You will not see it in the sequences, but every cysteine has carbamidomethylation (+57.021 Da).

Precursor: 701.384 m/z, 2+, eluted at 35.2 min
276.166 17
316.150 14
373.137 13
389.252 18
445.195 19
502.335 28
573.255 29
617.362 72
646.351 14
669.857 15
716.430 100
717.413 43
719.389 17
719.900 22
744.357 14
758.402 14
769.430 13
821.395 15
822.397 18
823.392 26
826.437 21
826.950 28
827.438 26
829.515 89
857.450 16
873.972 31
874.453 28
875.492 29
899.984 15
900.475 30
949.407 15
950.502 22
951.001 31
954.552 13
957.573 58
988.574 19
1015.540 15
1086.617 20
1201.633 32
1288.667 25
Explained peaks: 276.17: y2 +TR; 389.25: y3 +L; 502.34: y4 +L; 617.36: y5 +D; 716.43: y6 +V; 829.52: y7 +L; 957.57: y8 +Q; 1086.62: y9 +E; 1201.63: y10 +D; 1288.67: y11 +S; 316.15: b3 +LSD; 445.20: b4 +E; 573.26: b5 +Q; 373.14: internal-DEQ
Peptide call: LSDEQLVDLLTR (confidence 99%)
PTMs: none; Chemical formula: C60H104N16O22; Share of listed intensity explained: 49%; Bonds covered: 10 of 11; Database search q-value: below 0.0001; Species: Myxococcus xanthus; Observed mass: 1400.753 Da

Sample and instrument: Sample organism: Myxococcus xanthus DK 1622. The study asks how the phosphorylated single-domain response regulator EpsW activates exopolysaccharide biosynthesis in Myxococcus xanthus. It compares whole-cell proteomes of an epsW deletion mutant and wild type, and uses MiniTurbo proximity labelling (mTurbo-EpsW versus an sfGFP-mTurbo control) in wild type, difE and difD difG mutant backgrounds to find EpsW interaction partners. Recorded for this sample: strain: DK1622 background; material: cells. Proteolytic enzyme: trypsin. Instrument = Orbitrap Exploris 480; fragmentation = HCD.